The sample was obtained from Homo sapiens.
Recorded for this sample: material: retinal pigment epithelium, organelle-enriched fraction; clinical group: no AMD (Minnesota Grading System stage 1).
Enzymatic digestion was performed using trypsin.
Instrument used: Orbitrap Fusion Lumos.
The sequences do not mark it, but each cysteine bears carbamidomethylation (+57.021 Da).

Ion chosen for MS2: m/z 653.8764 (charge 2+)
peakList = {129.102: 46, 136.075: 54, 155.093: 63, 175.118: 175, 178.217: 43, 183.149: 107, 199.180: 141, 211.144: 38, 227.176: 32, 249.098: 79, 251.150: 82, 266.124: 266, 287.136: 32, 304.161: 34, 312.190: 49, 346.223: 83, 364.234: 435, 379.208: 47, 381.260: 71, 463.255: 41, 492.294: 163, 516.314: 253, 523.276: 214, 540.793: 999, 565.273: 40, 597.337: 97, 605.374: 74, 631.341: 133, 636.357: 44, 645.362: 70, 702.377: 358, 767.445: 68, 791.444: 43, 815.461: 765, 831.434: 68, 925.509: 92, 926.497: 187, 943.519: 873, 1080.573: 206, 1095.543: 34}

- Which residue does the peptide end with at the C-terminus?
  R, that is, arginine.

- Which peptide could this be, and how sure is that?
  LLHQLADLVER 0.99

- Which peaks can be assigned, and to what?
  175.118 is y1, 199.180 is a2, 227.176 is b2, 251.150 is int. LH, 266.124 is int. HQ, 287.136 is y2-17, 304.161 is y2, 346.223 is b3-18, 364.234 is b3, 379.208 is int. LHQ, 463.255 is y8-18(2+), 492.294 is b4, 516.314 is y4, 540.793 is y9(2+), 597.337 is y10(2+), 605.374 is b5, 631.341 is y5, 645.362 is parent-17(2+), 702.377 is y6, 791.444 is b7, 815.461 is y7, 925.509 is y8-18, 926.497 is y8-17, 943.519 is y8, 1080.573 is y9

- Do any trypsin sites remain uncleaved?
  Zero.